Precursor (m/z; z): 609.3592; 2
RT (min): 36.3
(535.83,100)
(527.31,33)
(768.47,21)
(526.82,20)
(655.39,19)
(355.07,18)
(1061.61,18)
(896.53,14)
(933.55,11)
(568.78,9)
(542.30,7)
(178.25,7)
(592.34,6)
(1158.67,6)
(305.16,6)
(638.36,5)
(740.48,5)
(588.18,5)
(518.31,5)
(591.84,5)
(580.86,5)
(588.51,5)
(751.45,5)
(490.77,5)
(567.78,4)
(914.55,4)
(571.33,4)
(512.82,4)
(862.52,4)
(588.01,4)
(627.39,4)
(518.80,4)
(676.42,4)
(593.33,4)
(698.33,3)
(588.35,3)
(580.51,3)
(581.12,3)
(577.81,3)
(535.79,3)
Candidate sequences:
1. RQASVIIQRF - very strong, 99%
Modifications: none
Formula: C54H92N18O14
Theoretical neutral mass: 1216.7040 Da
Precursor error: -0.2 ppm
Bonds covered: 8 of 9
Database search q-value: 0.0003
Protein's organism: Homo sapiens
Precursor neutral mass: 1216.704 Da
Order not shown by the fragments: S4-V5
Peak identities:
676.42 y5
862.52 y7
933.55 y8
1061.61 y9
542.30 b5
655.39 b6
768.47 b7
896.53 b8
526.82 b9++
305.16 y2-NH3
638.36 b6-NH3
751.45 b7-NH3
518.31 b9-NH3++
627.39 a6
740.48 a7

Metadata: Origin (species): Homo sapiens. Recorded for this sample: material: CD34-enriched hematopoietic progenitor cells from mobilized blood; clinical group: benign (no hematological malignancy); extract: HLA class I peptides (W6/32 immunoaffinity); method: nano-LC-MS/MS, Orbitrap Fusion Lumos, CID, positive. Sample preparation did not include digestion with a protease. Precursor fragmentation: CID.